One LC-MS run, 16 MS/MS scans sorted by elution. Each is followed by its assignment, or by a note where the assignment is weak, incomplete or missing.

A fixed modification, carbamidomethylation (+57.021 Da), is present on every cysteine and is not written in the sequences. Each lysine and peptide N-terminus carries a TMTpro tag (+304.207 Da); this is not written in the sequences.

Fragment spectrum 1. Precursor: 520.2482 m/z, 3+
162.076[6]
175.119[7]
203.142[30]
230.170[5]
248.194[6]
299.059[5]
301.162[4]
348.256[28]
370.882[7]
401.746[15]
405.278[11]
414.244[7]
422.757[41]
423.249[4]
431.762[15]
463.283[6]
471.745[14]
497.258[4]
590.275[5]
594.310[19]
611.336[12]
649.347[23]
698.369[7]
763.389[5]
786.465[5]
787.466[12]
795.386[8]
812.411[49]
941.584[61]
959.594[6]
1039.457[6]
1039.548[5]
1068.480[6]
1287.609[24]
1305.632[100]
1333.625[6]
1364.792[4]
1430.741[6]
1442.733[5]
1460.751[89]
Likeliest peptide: ASADNSPGRGS[Phospho]R 0.70; alternatively ASADNS[Phospho]PGRGSR 0.30
These differ only in where the modification sits.
Matched peaks for the leading candidate:
175.119: y1 +R
463.283: b2 +AS
649.347: b4 +AD
763.389: b5 +N
301.162: y3-H3PO4
611.336: y6-H3PO4
698.369: y7-H3PO4
812.411: y8-H3PO4
348.256: a1

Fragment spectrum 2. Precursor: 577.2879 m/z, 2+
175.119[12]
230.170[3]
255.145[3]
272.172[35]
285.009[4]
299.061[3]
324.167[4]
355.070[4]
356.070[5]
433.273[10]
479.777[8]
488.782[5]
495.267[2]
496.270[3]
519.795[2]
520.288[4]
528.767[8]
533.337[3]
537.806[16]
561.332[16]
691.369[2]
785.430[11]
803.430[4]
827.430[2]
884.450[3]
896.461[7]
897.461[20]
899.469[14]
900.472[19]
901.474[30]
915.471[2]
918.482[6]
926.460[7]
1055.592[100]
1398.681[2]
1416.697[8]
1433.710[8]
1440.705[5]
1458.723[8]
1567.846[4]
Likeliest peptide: QQPGS[Phospho]PR 0.99
Matched peaks:
175.119: y1 +R
272.172: y2 +P
433.273: b1 +Q
561.332: b2 +Q
255.145: y2-NH3
495.267: y5-H3PO4
533.337: a2

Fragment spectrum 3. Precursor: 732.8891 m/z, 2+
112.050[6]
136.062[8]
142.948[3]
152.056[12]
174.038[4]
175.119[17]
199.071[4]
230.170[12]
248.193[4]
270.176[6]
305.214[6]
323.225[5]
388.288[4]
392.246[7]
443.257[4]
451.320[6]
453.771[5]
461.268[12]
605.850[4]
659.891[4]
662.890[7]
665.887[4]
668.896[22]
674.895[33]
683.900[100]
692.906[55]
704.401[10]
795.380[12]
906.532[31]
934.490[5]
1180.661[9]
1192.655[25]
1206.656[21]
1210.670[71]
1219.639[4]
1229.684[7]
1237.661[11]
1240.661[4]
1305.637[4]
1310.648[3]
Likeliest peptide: SS[Phospho]PSKDR 0.90
Matched peaks:
175.119: y1 +R
906.532: y5
453.771: y5^2+
392.246: b1 +S
461.268: b2-H3PO4
683.900: p-H3PO4^2+
305.214: intact tag

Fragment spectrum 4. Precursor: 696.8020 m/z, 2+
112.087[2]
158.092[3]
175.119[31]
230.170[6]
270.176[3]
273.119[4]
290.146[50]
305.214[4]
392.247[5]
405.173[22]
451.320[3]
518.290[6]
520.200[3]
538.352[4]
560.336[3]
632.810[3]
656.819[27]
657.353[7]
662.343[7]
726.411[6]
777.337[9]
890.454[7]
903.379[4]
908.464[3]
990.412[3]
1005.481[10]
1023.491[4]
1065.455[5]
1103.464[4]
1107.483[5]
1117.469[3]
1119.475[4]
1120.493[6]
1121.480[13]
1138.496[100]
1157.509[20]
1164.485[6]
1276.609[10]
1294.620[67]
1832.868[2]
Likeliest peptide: SGS[Phospho]GSIDDDR 0.98
Matched peaks:
175.119: y1 +R
290.146: y2 +D
405.173: y3 +D
520.200: y4 +D
777.337: y7 +GSI
392.247: b1 +S
1103.464: b8
158.092: y1-NH3
273.119: y2-NH3
903.379: y9-H3PO4
518.290: b3-H3PO4
662.343: b5-H3PO4
890.454: b7-H3PO4
1005.481: b8-H3PO4
112.087: imm(R-NH3)
305.214: intact tag

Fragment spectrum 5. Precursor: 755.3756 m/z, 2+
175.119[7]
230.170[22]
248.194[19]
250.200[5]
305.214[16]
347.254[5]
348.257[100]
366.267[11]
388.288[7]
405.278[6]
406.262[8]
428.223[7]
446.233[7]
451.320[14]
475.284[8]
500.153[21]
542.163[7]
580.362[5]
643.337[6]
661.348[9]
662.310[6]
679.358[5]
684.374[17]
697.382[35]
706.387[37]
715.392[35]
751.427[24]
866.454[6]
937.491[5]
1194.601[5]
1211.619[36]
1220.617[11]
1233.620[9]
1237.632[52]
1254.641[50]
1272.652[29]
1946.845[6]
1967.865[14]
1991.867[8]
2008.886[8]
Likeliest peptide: TS[Phospho]ADGNEK 0.98
Matched peaks:
451.320: y1 +K
580.362: y2 +E
751.427: y4 +GN
866.454: y5 +D
937.491: y6 +A
406.262: b1 +T
475.284: b2-H3PO4
661.348: b4-H3PO4
706.387: p-H3PO4^2+
305.214: intact tag

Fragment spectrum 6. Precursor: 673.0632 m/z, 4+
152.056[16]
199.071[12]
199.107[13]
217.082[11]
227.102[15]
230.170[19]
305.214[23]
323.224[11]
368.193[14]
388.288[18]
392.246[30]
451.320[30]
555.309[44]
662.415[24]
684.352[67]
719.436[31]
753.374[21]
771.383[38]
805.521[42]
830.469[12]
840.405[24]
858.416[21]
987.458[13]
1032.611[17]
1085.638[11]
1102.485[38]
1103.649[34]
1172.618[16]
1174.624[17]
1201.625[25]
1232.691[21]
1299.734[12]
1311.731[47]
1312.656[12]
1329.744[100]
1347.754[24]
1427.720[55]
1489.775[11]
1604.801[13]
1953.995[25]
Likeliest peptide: SYESSEDCPEAASS[Phospho]PTRK 0.75; alternatively SYESSEDCPEAAS[Phospho]SPTRK 0.25
These differ only in where the modification sits.
Matched peaks for the leading candidate:
451.320: y1 +K
805.521: y4 +PTR
1201.625: y8
1427.720: y10 +PE
392.246: b1 +S
555.309: b2 +Y
684.352: b3 +E
771.383: b4 +S
858.416: b5 +S
987.458: b6 +E
1102.485: b7 +D
1032.611: y7-H3PO4
1103.649: y8-H3PO4
1232.691: y9-H3PO4
1312.656: y9-H2O
1329.744: y10-H3PO4
1489.775: y11-H3PO4
1604.801: y12-H3PO4
753.374: b4-H2O
840.405: b5-H2O
199.071: ES-H2O internal
199.107: PT internal
217.082: ES internal
227.102: PE internal
305.214: intact tag

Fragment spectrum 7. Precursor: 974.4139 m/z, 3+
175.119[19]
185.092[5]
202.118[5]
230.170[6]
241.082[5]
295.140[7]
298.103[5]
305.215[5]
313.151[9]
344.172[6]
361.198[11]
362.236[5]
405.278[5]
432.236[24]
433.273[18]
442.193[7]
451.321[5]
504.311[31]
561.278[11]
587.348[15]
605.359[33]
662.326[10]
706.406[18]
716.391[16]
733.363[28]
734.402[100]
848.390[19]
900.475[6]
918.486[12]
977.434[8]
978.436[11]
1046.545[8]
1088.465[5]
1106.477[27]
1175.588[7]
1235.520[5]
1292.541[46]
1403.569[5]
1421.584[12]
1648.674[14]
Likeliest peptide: GAATEPSQEGS[Phospho]TEGEEEDATEAWR 0.65; alternatively GAATEPSQEGST[Phospho]EGEEEDATEAWR 0.35
These differ only in where the modification sits.
Matched peaks for the leading candidate:
175.119: y1 +R
361.198: y2 +W
432.236: y3 +A
561.278: y4 +E
662.326: y5 +T
733.363: y6 +A
848.390: y7 +D
977.434: y8 +E
1106.477: y9 +E
1235.520: y10 +E
1292.541: y11 +G
1421.584: y12 +E
362.236: b1 +G
433.273: b2 +A
504.311: b3 +A
605.359: b4 +T
734.402: b5 +E
918.486: b7 +PS
1046.545: b8 +Q
1175.588: b9 +E
344.172: y2-NH3
1088.465: y9-H2O
1403.569: y12-H2O
1648.674: y15-H3PO4
587.348: b4-H2O
716.391: b5-H2O
900.475: b7-H2O
405.278: a2
706.406: a5
185.092: PS internal
295.140: PSQ-H2O internal
313.151: PSQ internal
442.193: EPSQ internal
305.215: intact tag

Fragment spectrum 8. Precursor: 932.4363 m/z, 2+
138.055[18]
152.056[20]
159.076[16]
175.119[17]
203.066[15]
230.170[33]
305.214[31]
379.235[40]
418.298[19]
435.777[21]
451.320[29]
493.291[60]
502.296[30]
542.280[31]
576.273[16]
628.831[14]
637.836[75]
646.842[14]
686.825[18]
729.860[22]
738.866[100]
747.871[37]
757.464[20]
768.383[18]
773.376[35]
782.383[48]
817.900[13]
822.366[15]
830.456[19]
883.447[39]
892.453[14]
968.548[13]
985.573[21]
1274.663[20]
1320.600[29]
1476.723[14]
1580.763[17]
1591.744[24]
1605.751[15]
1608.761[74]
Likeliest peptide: LRNS[Phospho]LDSSDSDSAL 0.99
Matched peaks:
418.298: b1 +L
686.825: b9^2+
757.464: b4-H3PO4
985.573: b6-H3PO4
1274.663: b9-H3PO4
637.836: b9-H3PO4^2+
1476.723: b11-H3PO4
738.866: b11-H3PO4^2+
782.383: b12-H3PO4^2+
822.366: b12-H2O^2+
817.900: b13-H3PO4^2+
883.447: p-H3PO4^2+
305.214: intact tag

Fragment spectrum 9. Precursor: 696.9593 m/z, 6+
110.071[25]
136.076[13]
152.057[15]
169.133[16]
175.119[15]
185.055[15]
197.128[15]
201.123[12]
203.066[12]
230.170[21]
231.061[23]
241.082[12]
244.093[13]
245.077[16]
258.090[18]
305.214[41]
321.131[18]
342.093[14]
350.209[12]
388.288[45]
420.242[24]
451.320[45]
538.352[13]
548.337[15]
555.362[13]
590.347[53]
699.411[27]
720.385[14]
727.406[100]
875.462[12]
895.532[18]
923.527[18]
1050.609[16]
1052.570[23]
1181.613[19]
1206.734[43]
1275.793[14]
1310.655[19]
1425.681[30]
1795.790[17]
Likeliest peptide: DLGHPVEEEDES[Phospho]GDQEDDDDEIDDGDKDQDI 0.90
Matched peaks:
420.242: b1 +D
590.347: b3 +LG
727.406: b4 +H
923.527: b6 +PV
1052.570: b7 +E
1181.613: b8 +E
1310.655: b9 +E
1425.681: b10 +D
1795.790: b14-H3PO4
699.411: a4
895.532: a6
720.385: DGDK internal
110.071: imm(H)
305.214: intact tag

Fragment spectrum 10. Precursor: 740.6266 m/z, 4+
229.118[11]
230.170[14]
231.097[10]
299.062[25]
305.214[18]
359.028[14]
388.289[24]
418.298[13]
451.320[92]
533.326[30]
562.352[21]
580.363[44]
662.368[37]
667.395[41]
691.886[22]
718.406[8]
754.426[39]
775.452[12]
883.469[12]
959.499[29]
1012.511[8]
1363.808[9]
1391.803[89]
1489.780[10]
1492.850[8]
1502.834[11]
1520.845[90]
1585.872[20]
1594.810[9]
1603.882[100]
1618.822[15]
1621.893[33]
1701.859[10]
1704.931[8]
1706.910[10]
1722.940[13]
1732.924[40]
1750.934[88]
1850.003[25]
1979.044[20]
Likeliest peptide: IDEIS[Phospho]DKETEVEESSEK 0.99
Matched peaks:
451.320: y1 +K
580.363: y2 +E
667.395: y3 +S
754.426: y4 +S
883.469: y5 +E
1012.511: y6 +E
418.298: b1 +I
533.326: b2 +D
662.368: b3 +E
775.452: b4 +I
1489.780: b7 +S[Phospho]DK
1618.822: b8 +E
562.352: y2-H2O
959.499: b6-H3PO4
1391.803: b7-H3PO4
1520.845: b8-H3PO4
1621.893: b9-H3PO4
1701.859: b9-H2O
1750.934: b10-H3PO4
1850.003: b11-H3PO4
1979.044: b12-H3PO4
229.118: EV internal
231.097: ET internal
305.214: intact tag

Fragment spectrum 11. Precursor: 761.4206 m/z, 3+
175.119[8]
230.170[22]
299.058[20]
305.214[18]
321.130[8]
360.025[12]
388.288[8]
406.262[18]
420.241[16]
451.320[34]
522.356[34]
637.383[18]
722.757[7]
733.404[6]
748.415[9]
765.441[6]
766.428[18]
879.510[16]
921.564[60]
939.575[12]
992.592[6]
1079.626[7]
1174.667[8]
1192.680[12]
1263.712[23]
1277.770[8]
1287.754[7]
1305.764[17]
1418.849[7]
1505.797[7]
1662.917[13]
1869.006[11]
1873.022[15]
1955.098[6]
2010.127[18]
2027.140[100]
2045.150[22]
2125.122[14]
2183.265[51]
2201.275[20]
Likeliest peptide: DKS[Phospho]PSSLLEDAK 0.75; alternatively DKSPS[Phospho]SLLEDAK 0.20
These differ only in where the modification sits.
Matched peaks for the leading candidate:
451.320: y1 +K
522.356: y2 +A
637.383: y3 +D
766.428: y4 +E
879.510: y5 +L
992.592: y6 +L
1079.626: y7 +S
1263.712: y9 +PS
420.241: b1 +D
748.415: y4-H2O
921.564: b3-H3PO4
1192.680: b6-H3PO4
1305.764: b7-H3PO4
1418.849: b8-H3PO4
1662.917: b10-H3PO4
305.214: intact tag

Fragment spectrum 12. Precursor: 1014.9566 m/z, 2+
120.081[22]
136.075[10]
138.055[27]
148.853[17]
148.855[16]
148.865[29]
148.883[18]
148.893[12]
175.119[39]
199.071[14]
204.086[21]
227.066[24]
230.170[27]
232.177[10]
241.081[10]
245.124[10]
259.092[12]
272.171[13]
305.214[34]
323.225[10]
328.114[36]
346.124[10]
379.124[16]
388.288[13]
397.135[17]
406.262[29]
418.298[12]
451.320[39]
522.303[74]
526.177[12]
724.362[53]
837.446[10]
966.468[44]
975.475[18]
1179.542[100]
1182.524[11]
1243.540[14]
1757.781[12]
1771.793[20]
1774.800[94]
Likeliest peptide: TLCASWS[Phospho]DSDLFSR 0.80; alternatively TLCAS[Phospho]WSDSDLFSR 0.05
These differ only in where the modification sits.
Matched peaks for the leading candidate:
175.119: y1 +R
522.303: y4 +LFS
724.362: y6 +SD
406.262: b1 +T
837.446: b5
245.124: y2-NH3
120.081: imm(F)
305.214: intact tag

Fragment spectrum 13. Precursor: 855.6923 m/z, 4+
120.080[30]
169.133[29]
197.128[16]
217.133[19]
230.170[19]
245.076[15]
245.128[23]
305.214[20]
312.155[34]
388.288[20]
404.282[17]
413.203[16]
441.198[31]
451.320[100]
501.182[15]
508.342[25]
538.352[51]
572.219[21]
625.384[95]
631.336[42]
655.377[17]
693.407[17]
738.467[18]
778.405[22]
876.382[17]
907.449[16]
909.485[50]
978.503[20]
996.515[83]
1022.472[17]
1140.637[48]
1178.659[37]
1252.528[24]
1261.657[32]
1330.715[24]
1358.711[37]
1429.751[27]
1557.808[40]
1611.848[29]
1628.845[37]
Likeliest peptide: VSTTTDSPVS[Phospho]PAQAASPFIPVDELSSK 0.95
Matched peaks:
451.320: y1 +K
538.352: y2 +S
625.384: y3 +S
738.467: y4 +L
1178.659: y8
404.282: b1 +V
693.407: b4 +STT
909.485: b6 +TD
996.515: b7 +S
978.503: b7-H2O
1261.657: b10-H3PO4
1358.711: b11-H3PO4
1429.751: b12-H3PO4
1557.808: b13-H3PO4
1628.845: b14-H3PO4
169.133: PV-CO internal
197.128: PV internal
217.133: PF-CO internal
245.076: DE internal
245.128: PF internal
312.155: PVD internal
441.198: PVDE internal
120.080: imm(F)
305.214: intact tag

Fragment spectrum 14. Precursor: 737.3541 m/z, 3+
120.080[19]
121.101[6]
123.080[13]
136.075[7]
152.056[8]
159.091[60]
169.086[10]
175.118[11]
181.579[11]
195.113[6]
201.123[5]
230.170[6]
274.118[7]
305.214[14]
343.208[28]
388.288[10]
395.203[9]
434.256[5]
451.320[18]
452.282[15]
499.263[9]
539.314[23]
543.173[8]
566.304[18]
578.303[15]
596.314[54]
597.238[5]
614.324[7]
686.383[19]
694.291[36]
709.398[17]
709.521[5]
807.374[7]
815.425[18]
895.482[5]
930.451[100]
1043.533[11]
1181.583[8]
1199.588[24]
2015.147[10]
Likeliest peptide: FSFEDLSSWLPSS[Phospho]PAR 0.85; alternatively FSFEDLSSWLPS[Phospho]SPAR 0.10
These differ only in where the modification sits.
Matched peaks for the leading candidate:
175.118: y1 +R
343.208: y3 +PA
597.238: y5 +SS[Phospho]
694.291: y6 +P
807.374: y7 +L
452.282: b1 +F
539.314: b2 +S
686.383: b3 +F
815.425: b4 +E
930.451: b5 +D
1043.533: b6 +L
499.263: y5-H3PO4
596.314: y6-H3PO4
709.398: y7-H3PO4
895.482: y8-H3PO4
1199.588: b8-H2O
201.123: LS internal
274.118: SW internal
120.080: imm(F)
159.091: imm(W)
305.214: intact tag

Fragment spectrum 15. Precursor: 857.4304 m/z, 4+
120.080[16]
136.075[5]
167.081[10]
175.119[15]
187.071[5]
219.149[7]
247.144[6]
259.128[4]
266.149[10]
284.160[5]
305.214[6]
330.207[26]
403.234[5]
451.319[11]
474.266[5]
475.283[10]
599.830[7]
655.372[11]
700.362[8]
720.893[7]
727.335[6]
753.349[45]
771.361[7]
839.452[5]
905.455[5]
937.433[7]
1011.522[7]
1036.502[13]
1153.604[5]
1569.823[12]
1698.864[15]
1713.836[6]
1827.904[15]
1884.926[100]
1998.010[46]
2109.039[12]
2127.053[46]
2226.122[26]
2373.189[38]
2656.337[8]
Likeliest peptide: TS[Phospho]PTPSVFVELGEEELEAVTARPEAVER 0.60; alternatively T[Phospho]SPTPSVFVELGEEELEAVTARPEAVER 0.40
These differ only in where the modification sits.
Matched peaks for the leading candidate:
175.119: y1 +R
403.234: y3 +VE
474.266: y4 +A
700.362: y6 +PE
599.830: y11^2+
720.893: y13^2+ +LE
1569.823: y14 +E
1698.864: y15 +E
1827.904: y16 +E
1884.926: y17 +G
1998.010: y18 +L
2127.053: y19 +E
2226.122: y20 +V
2373.189: y21 +F
2656.337: y24 +PSV
771.361: b4
1011.522: y9-NH3
905.455: y16-H2O^2+
2109.039: y19-H2O
475.283: b2-H3PO4
753.349: b4-H2O
937.433: b6-H2O
1036.502: b7-H2O
187.071: GE internal
219.149: VF-CO internal
247.144: VF internal
266.149: PSV-H2O internal
284.160: PSV internal
120.080: imm(F)
305.214: intact tag

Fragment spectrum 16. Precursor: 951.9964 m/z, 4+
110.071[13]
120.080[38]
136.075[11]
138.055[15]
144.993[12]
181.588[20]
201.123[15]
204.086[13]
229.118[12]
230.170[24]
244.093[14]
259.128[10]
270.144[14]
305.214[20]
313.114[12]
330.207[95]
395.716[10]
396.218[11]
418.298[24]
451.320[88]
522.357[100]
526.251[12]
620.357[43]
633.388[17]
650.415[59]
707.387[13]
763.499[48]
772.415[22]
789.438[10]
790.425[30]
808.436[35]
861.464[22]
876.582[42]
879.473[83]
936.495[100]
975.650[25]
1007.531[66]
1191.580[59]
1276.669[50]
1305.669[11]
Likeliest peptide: LSDSTAGADS[Phospho]LLDISSEADQQDLLVLLQAK 0.65; alternatively LSDSTAGADSLLDIS[Phospho]SEADQQDLLVLLQAK 0.15; alternatively LSDSTAGADSLLDISS[Phospho]EADQQDLLVLLQAK 0.10
These differ only in where the modification sits.
Matched peaks for the leading candidate:
451.320: y1 +K
522.357: y2 +A
650.415: y3 +Q
763.499: y4 +L
876.582: y5 +L
975.650: y6 +V
418.298: b1 +L
620.357: b3 +SD
707.387: b4 +S
808.436: b5 +T
879.473: b6 +A
936.495: b7 +G
1007.531: b8 +A
633.388: y3-NH3
790.425: b5-H2O
861.464: b6-H2O
1191.580: b10-H3PO4
201.123: IS internal
229.118: LD internal
244.093: DQ internal
305.214: intact tag

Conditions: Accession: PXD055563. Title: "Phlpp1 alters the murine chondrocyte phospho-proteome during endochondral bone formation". The sample was prepared from Mus musculus. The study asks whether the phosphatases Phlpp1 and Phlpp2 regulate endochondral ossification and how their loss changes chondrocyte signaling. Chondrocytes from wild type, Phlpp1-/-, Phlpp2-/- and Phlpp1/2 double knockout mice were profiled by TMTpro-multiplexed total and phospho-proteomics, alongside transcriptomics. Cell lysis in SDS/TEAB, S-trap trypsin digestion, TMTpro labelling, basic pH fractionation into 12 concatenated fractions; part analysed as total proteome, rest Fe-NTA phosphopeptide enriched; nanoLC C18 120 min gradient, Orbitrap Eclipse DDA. Recorded for this sample: material: chondrocytes; extract: phosphopeptide enriched (Fe-NTA); fraction: 10. Protease for the digest: trypsin.